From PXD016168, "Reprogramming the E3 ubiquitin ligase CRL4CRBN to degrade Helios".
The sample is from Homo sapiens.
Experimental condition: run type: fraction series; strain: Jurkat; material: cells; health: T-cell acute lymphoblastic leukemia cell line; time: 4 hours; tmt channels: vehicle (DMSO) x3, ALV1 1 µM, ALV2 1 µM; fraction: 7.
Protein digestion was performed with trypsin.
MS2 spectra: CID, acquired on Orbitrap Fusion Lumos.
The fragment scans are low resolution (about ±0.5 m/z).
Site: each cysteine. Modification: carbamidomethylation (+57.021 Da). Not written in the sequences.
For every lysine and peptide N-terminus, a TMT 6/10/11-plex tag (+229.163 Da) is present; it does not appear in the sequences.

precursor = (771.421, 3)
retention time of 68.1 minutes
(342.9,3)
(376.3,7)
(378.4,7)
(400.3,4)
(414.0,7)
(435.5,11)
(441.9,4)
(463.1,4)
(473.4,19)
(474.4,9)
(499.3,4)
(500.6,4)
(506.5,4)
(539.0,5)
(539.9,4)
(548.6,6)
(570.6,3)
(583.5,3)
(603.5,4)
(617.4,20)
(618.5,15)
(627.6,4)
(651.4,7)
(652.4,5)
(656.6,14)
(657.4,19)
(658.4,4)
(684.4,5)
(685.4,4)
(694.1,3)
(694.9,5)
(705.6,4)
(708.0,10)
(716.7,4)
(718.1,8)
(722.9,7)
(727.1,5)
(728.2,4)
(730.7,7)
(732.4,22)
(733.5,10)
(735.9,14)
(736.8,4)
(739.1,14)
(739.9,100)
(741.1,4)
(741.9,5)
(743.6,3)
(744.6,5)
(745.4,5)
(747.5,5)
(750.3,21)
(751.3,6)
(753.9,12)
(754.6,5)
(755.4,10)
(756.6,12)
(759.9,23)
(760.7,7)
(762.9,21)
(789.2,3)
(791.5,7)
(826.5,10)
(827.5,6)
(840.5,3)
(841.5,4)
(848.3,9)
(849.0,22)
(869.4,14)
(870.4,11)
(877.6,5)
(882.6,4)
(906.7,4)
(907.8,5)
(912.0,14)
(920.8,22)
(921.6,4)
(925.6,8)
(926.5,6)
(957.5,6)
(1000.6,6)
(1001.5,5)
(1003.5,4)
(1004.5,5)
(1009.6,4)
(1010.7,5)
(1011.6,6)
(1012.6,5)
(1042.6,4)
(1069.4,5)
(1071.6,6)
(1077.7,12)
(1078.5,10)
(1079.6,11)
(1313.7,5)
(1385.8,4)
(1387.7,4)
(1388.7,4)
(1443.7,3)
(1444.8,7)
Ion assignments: 376.3 -> y(1); 473.4 -> y(2); 617.4 -> y(4); 732.4 -> y(5); 869.4 -> y(6); 435.5 -> y(6)++; 1000.6 -> y(7); 1071.6 -> y(8); 1387.7 -> y(11); 400.3 -> b(2); 499.3 -> b(3); 684.4 -> b(6); 755.4 -> b(7); 826.5 -> b(8); 925.6 -> b(9); 1443.7 -> b(14); 848.3 -> b(16)++; 920.8 -> b(18)++; 733.5 -> y(5) M+1; 827.5 -> b(8) M+1; 1388.7 -> y(11) M+1
Rank 1: AVVGGAAAVSTQAMHN[Deamidated]GSPK
Probability: 0.98
Monoisotopic mass: 2311.2360 Da
Intensity explained: 24%
Organism: Homo sapiens
Measured neutral mass: 2311.241 Da
Order taken from the database: A1-V2, G4-A6, S10-Q12, G17-S18